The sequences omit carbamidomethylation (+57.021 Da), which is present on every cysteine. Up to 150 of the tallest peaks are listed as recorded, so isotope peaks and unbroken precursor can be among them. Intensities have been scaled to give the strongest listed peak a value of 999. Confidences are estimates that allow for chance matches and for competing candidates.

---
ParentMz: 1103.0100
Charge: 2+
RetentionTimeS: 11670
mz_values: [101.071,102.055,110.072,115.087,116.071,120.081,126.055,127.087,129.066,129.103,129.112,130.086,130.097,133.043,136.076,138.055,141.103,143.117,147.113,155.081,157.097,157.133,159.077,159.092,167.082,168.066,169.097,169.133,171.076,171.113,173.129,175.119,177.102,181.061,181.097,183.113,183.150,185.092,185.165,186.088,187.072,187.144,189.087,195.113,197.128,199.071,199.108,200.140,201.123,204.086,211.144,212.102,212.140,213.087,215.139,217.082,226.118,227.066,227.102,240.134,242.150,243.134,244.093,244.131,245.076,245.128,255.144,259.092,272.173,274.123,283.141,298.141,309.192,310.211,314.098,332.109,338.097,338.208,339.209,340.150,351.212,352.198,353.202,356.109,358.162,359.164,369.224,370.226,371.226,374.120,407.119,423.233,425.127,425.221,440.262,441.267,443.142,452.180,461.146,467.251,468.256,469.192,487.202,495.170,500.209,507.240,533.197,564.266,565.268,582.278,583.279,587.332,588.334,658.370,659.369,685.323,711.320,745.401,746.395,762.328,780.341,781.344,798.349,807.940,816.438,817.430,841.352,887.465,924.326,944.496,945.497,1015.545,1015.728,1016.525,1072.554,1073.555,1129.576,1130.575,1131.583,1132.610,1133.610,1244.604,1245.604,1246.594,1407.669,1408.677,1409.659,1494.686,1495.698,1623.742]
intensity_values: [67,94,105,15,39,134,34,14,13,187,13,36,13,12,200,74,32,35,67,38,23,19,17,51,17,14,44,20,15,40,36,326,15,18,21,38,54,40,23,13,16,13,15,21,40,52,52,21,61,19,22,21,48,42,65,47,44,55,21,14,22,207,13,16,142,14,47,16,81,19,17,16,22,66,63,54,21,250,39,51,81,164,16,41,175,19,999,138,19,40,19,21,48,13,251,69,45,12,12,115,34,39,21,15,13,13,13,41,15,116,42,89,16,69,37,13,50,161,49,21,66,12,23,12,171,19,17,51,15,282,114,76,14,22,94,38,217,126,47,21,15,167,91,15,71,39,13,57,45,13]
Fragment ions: 175.119 y1 +R; 272.173 y2 +P; 369.224 y3 +P; 440.262 y4 +A; 587.332 y5 +F; 658.370 y6 +A; 745.401 y7 +S; 816.438 y8 +A; 944.496 y10 +GA; 1072.554 y12 +GA; 1129.576 y13 +G; 1244.604 y14 +D; 1407.669 y15 +Y; 1494.686 y16 +S; 1623.742 y17 +E; 338.208 b3 +[-17.0265]-QLL; 467.251 b4 +E; 582.278 b5 +D; 711.320 b6 +E; 798.349 b7 +S; 255.144 y2-NH3; 351.212 y3-H2O; 352.198 y3-NH3; 423.233 y4-NH3; 564.266 b5-H2O; 780.341 b7-H2O; 197.128 a2; 310.211 a3; 129.066 GA internal; 141.103 AP-CO internal; 159.077 AS internal; 169.097 AP internal; 186.088 GGA internal; 189.087 ES-CO internal; 195.113 PP internal; 199.071 ES-H2O internal; 215.139 LE-CO internal; 217.082 ES internal; 227.066 ED-H2O internal; 243.134 LE internal; 245.076 ED internal; 314.098 DES-H2O internal; 332.109 DES internal; 340.150 LED-H2O internal; 356.109 EDE-H2O internal; 358.162 LED internal; 374.120 EDE internal; 487.202 LEDE internal; 495.170 DESY internal; 101.071 imm. Q; 102.055 imm. E; 120.081 imm. F; 129.112 imm. R; 136.076 imm. Y; 339.209 b3 13C; 353.202 y3-NH3 13C; 359.164 LED internal 13C; 370.226 y3 13C; 371.226 y3 13C2; 441.267 y4 13C; 468.256 b4 13C; 565.268 b5-H2O 13C; 583.279 b5 13C; 588.334 y5 13C; 659.369 y6 13C; 781.344 b7-H2O 13C; 945.497 y10 13C; 1073.555 y12 13C; 1130.575 y13 13C; 1131.583 y13 13C2; 1245.604 y14 13C; 1408.677 y15 13C; 1495.698 y16 13C
Suggested sequence: [-17.0265]-QLLEDESYDGGAGAASAFAPPR - 0.99
Elemental formula: C96H141N25O35; Theoretical neutral mass: 2204.0022 Da; Precursor mass error: +1.5 ppm; From protein: Progesterone receptor (PGR, P06401); Species: Homo sapiens; Observed mass: 2204.005 Da; Order taken from the database: Q1-L3, G11-A12, G13-A14

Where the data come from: Biological source: Homo sapiens. Sample conditions: strain: ZR-75-1; material: cultured breast cancer cells; health: breast carcinoma cell line; method: label-free LC-MS/MS, Q Exactive. Peptides were produced with trypsin as the protease. Fragmentation was done with HCD.